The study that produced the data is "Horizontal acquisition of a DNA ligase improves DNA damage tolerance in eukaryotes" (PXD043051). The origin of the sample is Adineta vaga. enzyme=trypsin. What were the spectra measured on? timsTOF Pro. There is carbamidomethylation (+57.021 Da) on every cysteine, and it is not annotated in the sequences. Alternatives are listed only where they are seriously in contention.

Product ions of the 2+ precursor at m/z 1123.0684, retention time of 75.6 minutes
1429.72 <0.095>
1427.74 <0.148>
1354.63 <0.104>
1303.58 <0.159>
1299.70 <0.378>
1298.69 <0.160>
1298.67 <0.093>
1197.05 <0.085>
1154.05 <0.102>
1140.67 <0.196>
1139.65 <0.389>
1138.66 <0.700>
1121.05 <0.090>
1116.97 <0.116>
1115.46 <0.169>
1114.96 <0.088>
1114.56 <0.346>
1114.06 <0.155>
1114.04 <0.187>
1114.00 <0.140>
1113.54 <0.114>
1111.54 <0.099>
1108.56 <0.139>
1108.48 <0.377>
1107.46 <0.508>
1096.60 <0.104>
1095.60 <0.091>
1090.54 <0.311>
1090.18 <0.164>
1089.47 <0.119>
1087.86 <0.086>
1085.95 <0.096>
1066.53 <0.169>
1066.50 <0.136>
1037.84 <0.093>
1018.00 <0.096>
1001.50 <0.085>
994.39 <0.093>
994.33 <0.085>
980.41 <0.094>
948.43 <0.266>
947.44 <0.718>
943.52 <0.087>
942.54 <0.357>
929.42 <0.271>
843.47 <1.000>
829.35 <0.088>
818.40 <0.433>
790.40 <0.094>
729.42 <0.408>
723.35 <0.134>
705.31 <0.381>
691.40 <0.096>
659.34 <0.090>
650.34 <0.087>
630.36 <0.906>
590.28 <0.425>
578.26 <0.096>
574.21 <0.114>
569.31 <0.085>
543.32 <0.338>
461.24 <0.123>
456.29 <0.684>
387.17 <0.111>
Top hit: LPSYDELECPVVNVSSPALR [80%]; or LPSYEDLECPVVNVSSPALR [10%]
Observed mass: 2244.122 Da
Ions assigned for the first candidate:
  456.29 y4
  461.24 b4
  543.32 y5
  630.36 y6
  705.31 b6
  729.42 y7
  790.40 a7
  818.40 b7
  843.47 y8
  929.42 b8-H2O
  942.54 y9
  947.44 b8
  1018.00 y18²⁺
  1066.53 y19²⁺
  1089.47 b9-H2O
  1107.46 b9
  1114.06 parent-H2O²⁺
  1114.56 parent-NH3²⁺
  1138.66 y11
  1298.69 y12
  1303.58 b11
  1427.74 y13